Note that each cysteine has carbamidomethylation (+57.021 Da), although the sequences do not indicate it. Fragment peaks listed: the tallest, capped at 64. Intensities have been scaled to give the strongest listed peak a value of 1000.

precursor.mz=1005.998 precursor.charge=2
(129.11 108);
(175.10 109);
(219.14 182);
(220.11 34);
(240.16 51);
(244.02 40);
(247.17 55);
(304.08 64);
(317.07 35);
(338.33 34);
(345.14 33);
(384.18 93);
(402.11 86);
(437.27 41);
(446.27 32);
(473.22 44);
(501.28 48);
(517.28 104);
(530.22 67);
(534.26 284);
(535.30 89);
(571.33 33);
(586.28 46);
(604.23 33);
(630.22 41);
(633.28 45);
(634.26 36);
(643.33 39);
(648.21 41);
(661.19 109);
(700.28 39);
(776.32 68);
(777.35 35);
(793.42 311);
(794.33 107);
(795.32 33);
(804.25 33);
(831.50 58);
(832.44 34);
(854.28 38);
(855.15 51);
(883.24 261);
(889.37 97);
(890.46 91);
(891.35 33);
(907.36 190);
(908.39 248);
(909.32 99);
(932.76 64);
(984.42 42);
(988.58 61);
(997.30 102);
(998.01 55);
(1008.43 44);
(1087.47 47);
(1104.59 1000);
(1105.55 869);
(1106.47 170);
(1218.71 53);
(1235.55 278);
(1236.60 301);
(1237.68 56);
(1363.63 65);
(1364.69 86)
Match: FVGTGGEKMPVDCVPVYR
Reliability: 99%
Modifications: only the fixed ones | Formula: C89H139N23O26S2 | Monoisotopic mass: 2009.9703 Da | Explained intensity: 66% | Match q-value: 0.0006 | Observed mass: 2009.981 Da | Order not shown by the fragments: F1-V2, T4-E7, P10-V11, V16-Y17
What each peak is:
175.10,y1
219.14,a2
247.17,b2
304.08,b3
437.27,y3
501.28,b6-H2O
517.28,y4-NH3
534.26,y4
535.30,y4 iso1
630.22,b7-H2O
633.28,y5
648.21,b7
793.42,y6
794.33,y6 iso1
854.28,y15^2+
883.24,y16^2+
889.37,b9-H2O
907.36,b9
908.39,y7
909.32,y7 iso1
1087.47,y9-NH3
1104.59,y9
1105.55,y9 iso1
1235.55,y10
1363.63,y11

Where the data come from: The sample was obtained from Sus scrofa domesticus. The protease here was trypsin. How were the ions fragmented? By HCD. Low-resolution MS/MS; allow 0.5 m/z on fragment masses.